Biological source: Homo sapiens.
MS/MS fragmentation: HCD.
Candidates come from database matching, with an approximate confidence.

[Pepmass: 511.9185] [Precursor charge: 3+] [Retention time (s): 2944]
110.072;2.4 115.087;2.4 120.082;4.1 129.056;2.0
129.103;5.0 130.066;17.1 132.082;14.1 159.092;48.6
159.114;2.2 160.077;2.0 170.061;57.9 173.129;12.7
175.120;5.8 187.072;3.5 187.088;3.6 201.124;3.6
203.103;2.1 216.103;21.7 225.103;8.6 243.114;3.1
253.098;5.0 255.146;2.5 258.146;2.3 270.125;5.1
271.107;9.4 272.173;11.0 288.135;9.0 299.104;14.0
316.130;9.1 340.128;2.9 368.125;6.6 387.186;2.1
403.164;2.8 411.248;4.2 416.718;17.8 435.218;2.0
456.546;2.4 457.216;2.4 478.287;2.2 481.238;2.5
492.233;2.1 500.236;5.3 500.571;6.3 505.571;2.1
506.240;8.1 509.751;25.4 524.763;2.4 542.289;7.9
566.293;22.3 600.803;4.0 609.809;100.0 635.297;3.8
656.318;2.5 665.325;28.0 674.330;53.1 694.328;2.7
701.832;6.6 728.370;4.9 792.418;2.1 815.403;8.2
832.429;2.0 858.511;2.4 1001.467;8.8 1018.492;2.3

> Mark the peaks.
609.809 is y10^2+ | 674.330 is y11^2+ | 159.092 is imm. W | 665.325 is y11-H2O^2+ | 509.751 is y8^2+ | 566.293 is y9^2+ | 416.718 is y6^2+ | 173.129 is int. SL-CO | 272.173 is y2 | 316.130 is b2 | 288.135 is a2 | 1001.467 is y8-NH3 | 815.403 is y6-NH3 | 506.240 is precursor-NH3^3+ | 542.289 is y4-NH3 | 175.120 is y1 | 728.370 is y5-NH3 | 411.248 is y3-NH3 | 600.803 is y10-H2O^2+ | 201.124 is int. SL | 187.072 is int. GE | 403.164 is b3 | 481.238 is y7^2+ | 255.146 is y2-NH3 | 1018.492 is y8 | 258.146 is int. SLG | 387.186 is int. ESLG | 832.429 is y6

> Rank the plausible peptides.
#1 WESLGESWMRPR - very strong

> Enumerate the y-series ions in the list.
y1, y2, y6, y7, y8, y9, y10 and y11.